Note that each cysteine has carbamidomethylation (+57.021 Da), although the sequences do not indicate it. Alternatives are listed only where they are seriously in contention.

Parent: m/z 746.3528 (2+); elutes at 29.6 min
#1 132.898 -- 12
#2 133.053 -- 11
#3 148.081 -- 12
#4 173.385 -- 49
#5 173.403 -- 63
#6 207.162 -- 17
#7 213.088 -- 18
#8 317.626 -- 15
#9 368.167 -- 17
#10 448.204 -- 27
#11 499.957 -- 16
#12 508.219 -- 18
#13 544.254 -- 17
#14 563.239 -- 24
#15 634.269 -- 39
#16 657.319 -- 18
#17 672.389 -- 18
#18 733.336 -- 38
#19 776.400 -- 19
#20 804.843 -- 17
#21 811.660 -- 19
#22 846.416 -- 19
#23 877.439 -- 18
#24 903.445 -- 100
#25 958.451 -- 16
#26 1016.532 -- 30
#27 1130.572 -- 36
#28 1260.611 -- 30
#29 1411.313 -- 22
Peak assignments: 448.204 is y4, 563.239 is y5, 634.269 is y6, 733.336 is y7, 846.416 is y8, 903.445 is y9, 1016.532 is y10, 1130.572 is y11
Sequences that fit:
- MTENLGIVADDDAK: confident, 99%
PTMs: none
Mass error: -0.8 ppm
Matched intensity: 41%
Bond coverage: 8 of 13
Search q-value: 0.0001
Protein's organism: Ferrimicrobium acidiphilum

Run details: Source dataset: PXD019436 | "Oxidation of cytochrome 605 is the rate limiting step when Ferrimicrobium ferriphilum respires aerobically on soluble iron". The sample is from Ferrimicrobium acidiphilum DSM 19497. Sample details: run type: fraction series; strain: DSM 19497; material: cells; fraction: basic reverse phase fraction 05. Digest: trypsin. Fragmentation was carried out by HCD, with Orbitrap Fusion as the instrument.